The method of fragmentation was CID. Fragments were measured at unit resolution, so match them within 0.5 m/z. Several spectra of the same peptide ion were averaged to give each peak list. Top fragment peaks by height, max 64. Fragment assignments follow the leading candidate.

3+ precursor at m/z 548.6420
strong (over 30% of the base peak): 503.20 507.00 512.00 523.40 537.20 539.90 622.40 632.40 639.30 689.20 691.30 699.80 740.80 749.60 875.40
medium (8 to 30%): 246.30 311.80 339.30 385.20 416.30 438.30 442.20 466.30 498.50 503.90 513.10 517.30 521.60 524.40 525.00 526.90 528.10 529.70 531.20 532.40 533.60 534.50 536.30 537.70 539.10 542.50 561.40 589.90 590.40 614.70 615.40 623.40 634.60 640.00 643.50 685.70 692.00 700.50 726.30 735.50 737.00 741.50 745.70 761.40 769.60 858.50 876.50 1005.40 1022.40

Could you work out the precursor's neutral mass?
1642.904 Da [(m/z − 1.00728) × 3].

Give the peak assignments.
246.30 is y2 +VK, 416.30 is y4 +GI, 517.30 is y5 +T, 632.40 is y6 +D, 761.40 is y7 +E, 875.40 is y8 +N, 438.30 is y8^2+, 512.00 is y9^2+ +F, 561.40 is y10^2+ +V, 523.40 is b5, 622.40 is b6 +V, 311.80 is b6^2+, 385.20 is b7^2+ +F, 442.20 is b8^2+ +N, 507.00 is b9^2+ +E, 643.50 is b12^2+ +DTG, 699.80 is b13^2+ +I, 749.60 is b14^2+ +V, 524.40 is b5 isotope, 623.40 is b6 isotope, 876.50 is y8 isotope

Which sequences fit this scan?
RGPLVVFNEDTGIVK
Certainty: 0.99

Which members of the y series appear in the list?
y2, y4, y5, y6, y7, y8, y9 and y10.

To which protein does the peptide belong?
Large ribosomal subunit protein uL4B (rpl401, Q9P784), residues 205 to 219.